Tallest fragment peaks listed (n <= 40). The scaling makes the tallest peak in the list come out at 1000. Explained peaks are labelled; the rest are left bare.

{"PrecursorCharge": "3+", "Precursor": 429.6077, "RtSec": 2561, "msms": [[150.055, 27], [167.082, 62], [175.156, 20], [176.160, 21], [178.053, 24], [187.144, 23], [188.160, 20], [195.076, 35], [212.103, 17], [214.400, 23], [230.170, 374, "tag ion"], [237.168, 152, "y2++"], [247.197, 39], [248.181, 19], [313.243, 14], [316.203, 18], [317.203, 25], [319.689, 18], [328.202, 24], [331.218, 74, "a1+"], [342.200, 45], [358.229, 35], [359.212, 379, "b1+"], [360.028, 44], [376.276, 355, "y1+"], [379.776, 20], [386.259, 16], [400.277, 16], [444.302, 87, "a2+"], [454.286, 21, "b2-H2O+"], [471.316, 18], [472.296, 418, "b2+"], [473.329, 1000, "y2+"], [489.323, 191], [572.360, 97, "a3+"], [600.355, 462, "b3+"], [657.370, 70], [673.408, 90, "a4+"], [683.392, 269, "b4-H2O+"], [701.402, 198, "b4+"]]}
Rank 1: [+229.1629]-ELQTIPK[+229.1629]
Confidence: 0.99
Modified residues: a TMT 6/10/11-plex tag on the N-terminus and a TMT 6/10/11-plex tag on K7 | Formula: C53[13C]8H105N11[15N]2O16 | Theoretical neutral mass: 1285.8011 Da | Precursor error: +0.1 ppm | Matched intensity: 82% | Cleavages seen: 6 of 6 | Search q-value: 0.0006 | Residues the ladder does not order: none

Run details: The proteins had been digested by trypsin.